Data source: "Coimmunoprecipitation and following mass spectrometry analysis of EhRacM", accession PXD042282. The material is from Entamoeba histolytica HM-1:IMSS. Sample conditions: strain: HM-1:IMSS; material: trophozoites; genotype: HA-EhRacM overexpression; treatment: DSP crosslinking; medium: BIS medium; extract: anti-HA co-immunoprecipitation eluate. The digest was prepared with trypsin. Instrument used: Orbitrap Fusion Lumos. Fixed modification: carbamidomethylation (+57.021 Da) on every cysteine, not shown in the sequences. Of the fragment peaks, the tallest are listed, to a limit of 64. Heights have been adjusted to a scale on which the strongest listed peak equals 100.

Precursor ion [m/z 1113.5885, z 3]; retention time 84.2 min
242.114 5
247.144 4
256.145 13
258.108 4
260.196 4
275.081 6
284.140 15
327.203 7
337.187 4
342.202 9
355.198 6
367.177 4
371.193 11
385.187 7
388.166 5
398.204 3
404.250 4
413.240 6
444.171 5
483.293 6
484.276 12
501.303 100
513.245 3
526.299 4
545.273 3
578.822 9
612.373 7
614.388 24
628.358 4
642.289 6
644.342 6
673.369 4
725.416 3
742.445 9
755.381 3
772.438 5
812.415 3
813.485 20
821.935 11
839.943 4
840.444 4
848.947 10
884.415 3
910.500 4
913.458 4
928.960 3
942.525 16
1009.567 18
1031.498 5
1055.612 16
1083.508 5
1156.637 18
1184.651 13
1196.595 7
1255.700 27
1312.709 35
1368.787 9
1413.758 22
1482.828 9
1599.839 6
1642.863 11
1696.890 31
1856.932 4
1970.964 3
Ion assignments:
- internal PGS, 242.114
- internal VF, 247.144
- internal PW-CO, 256.145
- internal DAA, 258.108
- y2, 260.196
- internal NC, 275.081
- internal PW, 284.140
- internal VLN, 327.203
- b3, 342.202
- internal LPGS, 355.198
- internal PWT-H2O, 367.177
- internal LDAA, 371.193
- internal PWT, 385.187
- internal LNC, 388.166
- internal PNSV, 398.204
- y4, 404.250
- b4, 413.240
- internal CPW, 444.171
- y5-H2O, 483.293
- b5, 484.276
- y5, 501.303
- internal PWTGA, 513.245
- internal PNSVF, 545.273
- b11^2, 578.822
- b6, 612.373
- y6, 614.388
- b12^2, 628.358
- internal PWTGAE, 642.289
- internal PNSVFV, 644.342
- y7-NH3, 725.416
- y7, 742.445
- y8, 813.485
- b15^2, 821.935
- y16-H2O^2, 839.943
- y16-NH3^2, 840.444
- y16^2, 848.947
- b9, 910.500
- y17^2, 928.960
- y9, 942.525
- b10, 1009.567
- y10, 1055.612
- b11, 1156.637
- y11, 1184.651
- b12, 1255.700
- y13, 1312.709
- b13, 1368.787
- y14, 1413.758
- b14, 1482.828
- y15, 1599.839
- b15, 1642.863
- y16, 1696.890
- y17, 1856.932
- y18, 1970.964
Call: LLDAAKPNSVFVLNCPWTGAELEAQLPGSLK
Confidence in the match: almost certain
Modified residues: only the fixed ones
Formula: C151H240N38O45S
Calculated mass: 3337.7380 Da
Explained intensity: 93%
From protein: pyruvate dehydrogenase (NADP(+)) (EHI_051060, C4LTX6)
Location: 495-525
Protein's organism: Entamoeba histolytica
Measured neutral mass: 3337.744 Da